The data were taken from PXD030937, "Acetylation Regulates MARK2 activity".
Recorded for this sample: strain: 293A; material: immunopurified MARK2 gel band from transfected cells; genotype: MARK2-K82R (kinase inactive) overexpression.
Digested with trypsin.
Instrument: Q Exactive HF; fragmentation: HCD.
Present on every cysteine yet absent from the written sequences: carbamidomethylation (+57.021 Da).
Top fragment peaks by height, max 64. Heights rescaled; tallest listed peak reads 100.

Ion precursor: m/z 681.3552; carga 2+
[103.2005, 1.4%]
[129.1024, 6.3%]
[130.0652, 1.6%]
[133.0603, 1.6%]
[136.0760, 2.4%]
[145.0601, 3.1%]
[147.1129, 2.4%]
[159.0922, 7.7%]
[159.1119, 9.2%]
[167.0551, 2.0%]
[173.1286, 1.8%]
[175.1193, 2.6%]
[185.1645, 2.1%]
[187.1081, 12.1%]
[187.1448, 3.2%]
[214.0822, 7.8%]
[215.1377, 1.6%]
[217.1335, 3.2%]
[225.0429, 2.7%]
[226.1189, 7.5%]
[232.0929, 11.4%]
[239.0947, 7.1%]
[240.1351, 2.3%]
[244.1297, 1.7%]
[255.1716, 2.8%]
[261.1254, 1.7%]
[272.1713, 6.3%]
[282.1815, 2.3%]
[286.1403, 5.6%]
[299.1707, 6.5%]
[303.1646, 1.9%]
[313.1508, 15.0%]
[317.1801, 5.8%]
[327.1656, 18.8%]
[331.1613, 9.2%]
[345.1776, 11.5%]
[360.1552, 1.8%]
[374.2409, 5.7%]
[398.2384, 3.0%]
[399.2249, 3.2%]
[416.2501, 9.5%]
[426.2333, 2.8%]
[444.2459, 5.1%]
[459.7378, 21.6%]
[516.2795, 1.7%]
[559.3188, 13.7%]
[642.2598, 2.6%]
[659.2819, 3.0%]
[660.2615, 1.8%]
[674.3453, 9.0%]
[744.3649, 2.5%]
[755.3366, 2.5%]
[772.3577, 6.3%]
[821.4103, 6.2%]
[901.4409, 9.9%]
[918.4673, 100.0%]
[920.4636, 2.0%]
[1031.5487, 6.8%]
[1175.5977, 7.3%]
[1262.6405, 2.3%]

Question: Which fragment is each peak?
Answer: 147.1129 -> y1 +K; 374.2409 -> y3 +NL; 559.3188 -> y5 +GQ; 674.3453 -> y6 +D; 821.4103 -> y7 +F; 918.4673 -> y8 +P; 459.7378 -> y8^2+; 1031.5487 -> y9 +L; 516.2795 -> y9^2+; 1175.5977 -> y11 +GS; 1262.6405 -> y12 +S; 187.1081 -> b2 +VS; 244.1297 -> b3 +G; 331.1613 -> b4 +S; 444.2459 -> b5 +L; 129.1024 -> y1-H2O; 901.4409 -> y8-NH3; 226.1189 -> b3-H2O; 313.1508 -> b4-H2O; 426.2333 -> b5-H2O; 159.1119 -> a2; 303.1646 -> a4; 416.2501 -> a5; 145.0601 -> int. SG; 214.0822 -> int. SGS-H2O; 232.0929 -> int. SGS; 345.1776 -> int. SGSL; 360.1552 -> int. PFD; 659.2819 -> int. PFDGQN

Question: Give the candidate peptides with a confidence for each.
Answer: {"VSGSLPFDGQNLK": "confident"}

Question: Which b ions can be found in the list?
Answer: b2, b3, b4 and b5.

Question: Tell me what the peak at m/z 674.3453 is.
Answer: m/z 674.3453 is due to y6, that is, the last 6 residues (DGQNLK), charge 1+.

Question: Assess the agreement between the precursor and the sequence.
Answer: The error is -2.1 ppm relative to the theoretical m/z of 681.3566.